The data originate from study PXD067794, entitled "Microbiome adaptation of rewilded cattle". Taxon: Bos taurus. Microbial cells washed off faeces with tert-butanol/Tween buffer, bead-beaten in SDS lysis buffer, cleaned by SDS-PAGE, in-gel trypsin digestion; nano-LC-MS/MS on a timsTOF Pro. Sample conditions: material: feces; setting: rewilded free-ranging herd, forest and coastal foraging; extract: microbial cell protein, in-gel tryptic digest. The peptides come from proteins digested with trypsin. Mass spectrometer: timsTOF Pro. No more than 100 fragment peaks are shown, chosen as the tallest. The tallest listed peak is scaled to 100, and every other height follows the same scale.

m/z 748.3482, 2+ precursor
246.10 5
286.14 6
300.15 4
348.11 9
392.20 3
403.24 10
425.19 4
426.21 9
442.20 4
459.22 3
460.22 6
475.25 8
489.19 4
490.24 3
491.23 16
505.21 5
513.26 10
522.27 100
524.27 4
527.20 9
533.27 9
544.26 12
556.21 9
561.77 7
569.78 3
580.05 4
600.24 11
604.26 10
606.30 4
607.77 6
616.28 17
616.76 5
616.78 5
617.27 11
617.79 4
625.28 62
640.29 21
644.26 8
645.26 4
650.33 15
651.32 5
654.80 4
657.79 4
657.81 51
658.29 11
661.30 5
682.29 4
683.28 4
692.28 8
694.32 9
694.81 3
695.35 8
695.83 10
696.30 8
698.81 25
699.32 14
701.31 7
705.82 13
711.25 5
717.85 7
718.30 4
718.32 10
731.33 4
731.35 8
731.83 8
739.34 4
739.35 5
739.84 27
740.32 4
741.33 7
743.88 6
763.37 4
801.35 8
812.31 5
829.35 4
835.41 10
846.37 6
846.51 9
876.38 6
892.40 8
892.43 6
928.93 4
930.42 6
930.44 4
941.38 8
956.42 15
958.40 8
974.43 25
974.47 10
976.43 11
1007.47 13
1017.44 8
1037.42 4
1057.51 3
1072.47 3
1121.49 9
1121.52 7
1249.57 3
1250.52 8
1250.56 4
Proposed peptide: VFQDNGGQQPSRY
Reliability: 99%
Modified residues: none
Precursor error: -2.2 ppm
Cleavages seen: 10 of 12
Taxon: Bos taurus
Observed mass: 1494.682 Da
Termini: one end was not made by the enzyme
Order not fixed by the main ion series: P10-R12
Annotated peaks: 490.24 (b4) | 505.21 (internal-FQDN) | 522.27 (y4) | 604.26 (b5) | 616.28 (y11-H2O 2+) | 616.78 (y11-NH3 2+) | 625.28 (y11 2+) | 644.26 (b6-NH3) | 650.33 (y5) | 657.81 (b12 2+) | 661.30 (b6) | 698.81 (y12 2+) | 718.32 (b7) | 739.34 (precursor-H2O 2+) | 739.84 (precursor-NH3 2+) | 829.35 (b8-NH3) | 835.41 (y7) | 846.37 (b8) | 892.43 (y8) | 956.42 (b9-H2O) | 974.43 (b9) | 1121.49 (y10) | 1249.57 (y11) | 1250.56 (y11 isotope)